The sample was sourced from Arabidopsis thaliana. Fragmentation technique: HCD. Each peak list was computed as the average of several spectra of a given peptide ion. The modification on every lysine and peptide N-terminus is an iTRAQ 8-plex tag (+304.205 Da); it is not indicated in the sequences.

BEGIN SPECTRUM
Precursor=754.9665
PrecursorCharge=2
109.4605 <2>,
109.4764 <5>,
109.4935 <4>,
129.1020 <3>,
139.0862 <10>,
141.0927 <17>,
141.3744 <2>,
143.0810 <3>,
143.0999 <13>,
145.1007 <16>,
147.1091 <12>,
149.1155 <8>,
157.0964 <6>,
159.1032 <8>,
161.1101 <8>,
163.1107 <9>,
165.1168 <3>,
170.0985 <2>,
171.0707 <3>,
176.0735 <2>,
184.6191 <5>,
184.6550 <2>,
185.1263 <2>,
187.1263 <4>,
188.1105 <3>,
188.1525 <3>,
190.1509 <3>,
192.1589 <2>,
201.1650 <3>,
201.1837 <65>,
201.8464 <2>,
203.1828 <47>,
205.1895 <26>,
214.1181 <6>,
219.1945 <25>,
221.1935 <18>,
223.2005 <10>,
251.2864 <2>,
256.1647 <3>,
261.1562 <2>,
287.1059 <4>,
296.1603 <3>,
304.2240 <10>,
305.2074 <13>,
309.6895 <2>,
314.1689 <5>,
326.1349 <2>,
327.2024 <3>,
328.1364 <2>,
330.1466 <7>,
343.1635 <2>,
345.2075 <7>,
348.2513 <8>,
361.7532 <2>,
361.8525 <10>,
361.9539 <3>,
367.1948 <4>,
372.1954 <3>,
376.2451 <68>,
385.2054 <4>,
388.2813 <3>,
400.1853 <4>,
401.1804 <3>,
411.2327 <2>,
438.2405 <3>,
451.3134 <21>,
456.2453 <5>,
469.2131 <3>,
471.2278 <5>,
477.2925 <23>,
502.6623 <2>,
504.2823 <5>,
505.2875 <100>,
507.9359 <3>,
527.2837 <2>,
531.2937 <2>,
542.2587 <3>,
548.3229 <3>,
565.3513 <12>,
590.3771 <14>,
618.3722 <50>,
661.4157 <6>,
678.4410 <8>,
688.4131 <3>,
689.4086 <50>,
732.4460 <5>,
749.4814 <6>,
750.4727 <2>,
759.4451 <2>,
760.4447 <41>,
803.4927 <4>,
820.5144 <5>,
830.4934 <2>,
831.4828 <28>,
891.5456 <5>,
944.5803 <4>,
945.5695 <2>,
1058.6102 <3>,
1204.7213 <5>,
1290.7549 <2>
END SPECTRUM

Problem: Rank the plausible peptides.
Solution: AEIAAALNK (near certain)

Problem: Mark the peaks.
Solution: 505.29 [b2], 376.25 [b1], 689.41 [b4], 618.37 [b3], 760.44 [b5], 831.48 [b6], 477.29 [a2], 451.31 [y1], 590.38 [a3], 305.21 [intact tag], 565.35 [y2], 678.44 [y3], 348.25 [a1], 749.48 [y4], 661.42 [y3-NH3], 214.12 [internal AAA], 732.45 [y4-NH3], 891.55 [y6], 314.17 [internal EIA], 820.51 [y5], 944.58 [b7], 385.21 [internal EIAA], 803.49 [y5-NH3], 256.16 [internal IAA], 327.20 [internal IAAA], 548.32 [y2-NH3], 143.08 [internal AA], 296.16 [internal EIA-H2O], 1058.61 [b8], 185.13 [internal IA], 750.47 [y4 13C], 945.57 [b7 13C]